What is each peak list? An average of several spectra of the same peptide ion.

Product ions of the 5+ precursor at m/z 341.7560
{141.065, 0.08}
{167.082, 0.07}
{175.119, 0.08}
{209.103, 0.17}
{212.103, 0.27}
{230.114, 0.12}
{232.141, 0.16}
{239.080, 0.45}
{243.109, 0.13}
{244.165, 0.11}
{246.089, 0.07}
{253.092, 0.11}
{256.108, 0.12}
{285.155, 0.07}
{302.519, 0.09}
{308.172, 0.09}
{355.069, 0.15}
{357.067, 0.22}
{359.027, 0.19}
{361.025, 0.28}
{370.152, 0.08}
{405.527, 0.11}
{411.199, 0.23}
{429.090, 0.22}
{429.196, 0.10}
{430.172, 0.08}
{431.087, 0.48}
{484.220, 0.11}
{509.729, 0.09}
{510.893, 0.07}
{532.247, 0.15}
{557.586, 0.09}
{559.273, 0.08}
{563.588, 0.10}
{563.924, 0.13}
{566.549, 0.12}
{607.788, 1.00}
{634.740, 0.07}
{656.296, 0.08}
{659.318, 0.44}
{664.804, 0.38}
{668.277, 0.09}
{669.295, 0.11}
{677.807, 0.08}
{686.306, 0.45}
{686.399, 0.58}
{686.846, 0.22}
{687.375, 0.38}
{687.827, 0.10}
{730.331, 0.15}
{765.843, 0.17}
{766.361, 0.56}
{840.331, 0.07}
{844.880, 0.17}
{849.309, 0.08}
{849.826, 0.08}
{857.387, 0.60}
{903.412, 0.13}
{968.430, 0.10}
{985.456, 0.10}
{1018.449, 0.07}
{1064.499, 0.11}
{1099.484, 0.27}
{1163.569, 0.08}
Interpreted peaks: 141.065: b2-H2O | 175.119: y1 | 212.103: b3-H2O | 230.114: b3 | 232.141: y2 | 405.527: y12+++ | 429.196: internal-HPHG | 430.172: internal-AM[Oxidation]NP | 509.729: y10++ | 510.893: b16+++ | 532.247: y6 | 607.788: y12++ | 656.296: y13-NH3++ | 664.804: y13++ | 669.295: y7 | 766.361: y8 | 903.412: y9 | 1018.449: y10 | 1099.484: y11-H2O
Match: GTAM[Oxidation]NPVDHPHGGGEGR
Conf.: 99%
Molecular formula: C68H105N25O25S
Calculated mass: 1703.7434 Da
Matched intensity: 32%
Bond coverage: 10 of 16
Species: Escherichia coli
Residues the ladder does not order: G1-A3, P6-V7, G12-E15

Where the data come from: The material is from Escherichia coli. Ions fragmented via HCD.